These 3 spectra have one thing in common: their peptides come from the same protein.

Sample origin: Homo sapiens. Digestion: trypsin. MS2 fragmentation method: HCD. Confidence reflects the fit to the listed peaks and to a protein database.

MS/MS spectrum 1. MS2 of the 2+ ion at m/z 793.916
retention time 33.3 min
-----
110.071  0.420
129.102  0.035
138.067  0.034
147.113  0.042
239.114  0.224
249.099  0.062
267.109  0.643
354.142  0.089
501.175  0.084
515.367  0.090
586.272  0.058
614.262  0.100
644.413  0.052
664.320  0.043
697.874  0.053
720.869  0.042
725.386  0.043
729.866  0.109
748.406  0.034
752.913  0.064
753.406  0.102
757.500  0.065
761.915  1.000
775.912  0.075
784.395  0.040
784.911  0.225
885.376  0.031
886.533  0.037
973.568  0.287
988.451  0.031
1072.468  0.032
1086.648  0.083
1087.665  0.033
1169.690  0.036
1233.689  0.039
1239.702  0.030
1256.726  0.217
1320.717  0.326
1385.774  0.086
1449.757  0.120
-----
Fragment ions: 110.071 -> H immonium, 129.102 -> y1-H2O, 147.113 -> y1, 239.114 -> a2, 249.099 -> b2-H2O, 267.109 -> b2, 354.142 -> b3, 501.175 -> b4, 515.367 -> y4, 586.272 -> b10^2, 614.262 -> b5, 644.413 -> y5, 664.320 -> b11^2, 720.869 -> b12^2, 725.386 -> y12^2, 757.500 -> y6, 761.915 -> precursor-CH4SO^2, 784.911 -> precursor-H2O^2, 886.533 -> y7, 973.568 -> y8, 1072.468 -> b9, 1086.648 -> y9, 1169.690 -> y10-CH4SO, 1233.689 -> y10, 1256.726 -> y11-CH4SO, 1320.717 -> y11, 1385.774 -> y12-CH4SO, 1449.757 -> y12
ID: HESM[+15.9949]ISELEVRLK 99%

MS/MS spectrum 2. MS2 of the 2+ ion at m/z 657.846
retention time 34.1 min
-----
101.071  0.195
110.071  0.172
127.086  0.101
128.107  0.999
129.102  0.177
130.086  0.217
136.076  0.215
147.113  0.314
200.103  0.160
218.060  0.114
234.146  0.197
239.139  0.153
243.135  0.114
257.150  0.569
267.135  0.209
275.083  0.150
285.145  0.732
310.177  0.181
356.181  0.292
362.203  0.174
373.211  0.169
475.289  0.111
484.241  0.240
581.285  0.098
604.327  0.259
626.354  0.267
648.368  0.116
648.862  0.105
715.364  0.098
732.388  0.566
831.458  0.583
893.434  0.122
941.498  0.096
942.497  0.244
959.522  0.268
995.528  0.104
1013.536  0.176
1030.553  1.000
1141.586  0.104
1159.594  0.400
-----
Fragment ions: 101.071 -> Q immonium, 128.107 -> a1, 129.102 -> y1-H2O, 130.086 -> y1-NH3, 147.113 -> y1, 200.103 -> internal-AQ, 234.146 -> y2, 243.135 -> internal-EL, 257.150 -> a2, 267.135 -> b2-H2O, 285.145 -> b2, 356.181 -> b3, 362.203 -> y3, 475.289 -> y4, 484.241 -> b4, 604.327 -> y5, 715.364 -> y6-NH3, 732.388 -> y6, 831.458 -> y7, 941.498 -> y8-H2O, 942.497 -> y8-NH3, 959.522 -> y8, 1013.536 -> y9-NH3, 1030.553 -> y9, 1141.586 -> y10-H2O, 1159.594 -> y10
ID: [+42.0106]-LEAQVQELQSK 99%

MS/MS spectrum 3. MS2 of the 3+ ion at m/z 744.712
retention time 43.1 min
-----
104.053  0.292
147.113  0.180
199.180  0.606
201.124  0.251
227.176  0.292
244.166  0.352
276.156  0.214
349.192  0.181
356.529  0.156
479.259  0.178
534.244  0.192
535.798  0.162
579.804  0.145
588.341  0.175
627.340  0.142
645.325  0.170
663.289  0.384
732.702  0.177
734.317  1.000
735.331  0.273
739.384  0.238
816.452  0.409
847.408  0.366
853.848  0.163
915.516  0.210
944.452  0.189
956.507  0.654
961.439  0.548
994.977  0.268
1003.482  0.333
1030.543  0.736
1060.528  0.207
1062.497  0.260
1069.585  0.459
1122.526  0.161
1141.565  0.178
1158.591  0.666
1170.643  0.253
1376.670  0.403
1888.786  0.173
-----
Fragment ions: 147.113 -> y1, 199.180 -> a2, 201.124 -> internal-IS, 227.176 -> b2, 276.156 -> y2, 534.244 -> y4, 627.340 -> b11-H2O^2, 663.289 -> y5, 734.317 -> y6, 847.408 -> y7, 956.507 -> b8, 961.439 -> y8, 994.977 -> y17-NH3^2, 1003.482 -> y17^2, 1062.497 -> y9, 1069.585 -> b9, 1170.643 -> b10
ID: LLEERISDLTTNLAEEEEK 99%

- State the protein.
  Myosin-11 (MYH11, P35749).